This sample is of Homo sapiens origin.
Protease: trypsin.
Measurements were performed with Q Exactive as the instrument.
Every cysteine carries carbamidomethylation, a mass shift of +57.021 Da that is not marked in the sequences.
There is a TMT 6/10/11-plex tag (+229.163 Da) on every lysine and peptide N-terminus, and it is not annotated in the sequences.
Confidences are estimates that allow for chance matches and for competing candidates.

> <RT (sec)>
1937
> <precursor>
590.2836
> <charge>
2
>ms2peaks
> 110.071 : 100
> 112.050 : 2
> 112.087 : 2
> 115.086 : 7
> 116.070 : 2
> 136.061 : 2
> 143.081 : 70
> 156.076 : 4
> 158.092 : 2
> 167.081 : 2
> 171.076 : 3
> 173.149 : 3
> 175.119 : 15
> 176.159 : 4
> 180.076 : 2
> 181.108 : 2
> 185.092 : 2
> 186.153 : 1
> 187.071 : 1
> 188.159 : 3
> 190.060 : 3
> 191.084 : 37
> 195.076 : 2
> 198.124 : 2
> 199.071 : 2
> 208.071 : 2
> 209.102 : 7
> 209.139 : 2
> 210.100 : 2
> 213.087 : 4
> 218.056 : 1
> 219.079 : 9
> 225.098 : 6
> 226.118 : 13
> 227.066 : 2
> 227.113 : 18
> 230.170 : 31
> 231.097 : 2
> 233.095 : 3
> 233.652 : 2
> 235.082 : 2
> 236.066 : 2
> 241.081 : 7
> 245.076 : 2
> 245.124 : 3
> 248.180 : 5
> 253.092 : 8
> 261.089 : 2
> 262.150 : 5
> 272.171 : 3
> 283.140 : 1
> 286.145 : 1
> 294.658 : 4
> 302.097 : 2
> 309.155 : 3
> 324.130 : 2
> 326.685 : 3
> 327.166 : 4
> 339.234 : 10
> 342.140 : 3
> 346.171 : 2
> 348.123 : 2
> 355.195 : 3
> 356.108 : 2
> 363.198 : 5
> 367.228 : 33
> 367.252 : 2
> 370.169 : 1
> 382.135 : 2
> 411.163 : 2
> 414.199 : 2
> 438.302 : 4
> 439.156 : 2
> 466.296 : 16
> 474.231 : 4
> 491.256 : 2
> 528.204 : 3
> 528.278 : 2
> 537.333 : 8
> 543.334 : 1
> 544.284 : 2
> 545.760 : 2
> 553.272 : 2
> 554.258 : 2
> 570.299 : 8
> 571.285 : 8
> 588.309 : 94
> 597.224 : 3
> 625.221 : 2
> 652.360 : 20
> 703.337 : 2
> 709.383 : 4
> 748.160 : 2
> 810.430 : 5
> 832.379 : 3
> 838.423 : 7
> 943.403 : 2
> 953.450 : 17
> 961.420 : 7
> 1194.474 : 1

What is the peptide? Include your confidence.
1) HVADGEDHA 0.99

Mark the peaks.
- imm. H, 110.071
- b1, 367.228
- intact tag, 230.170
- b4, 652.360
- y2, 227.113
- b7, 953.450
- b2, 466.296
- a1, 339.234
- b3, 537.333
- b6, 838.423
- y2-H2O, 209.102
- a6, 810.430
- b5, 709.383
- a2, 438.302
- b4 2+, 326.685
- y5, 528.204
- b5 2+, 355.195
- y3, 342.140
- int(DGE), 302.097
- y6-H2O, 625.221
- y3-H2O, 324.130
- int(EDH), 382.135
- int(GEDH), 439.156
- b8 2+, 545.760

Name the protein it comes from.
Lysosomal acid phosphatase (ACP2, P11117), residues 415 to 423.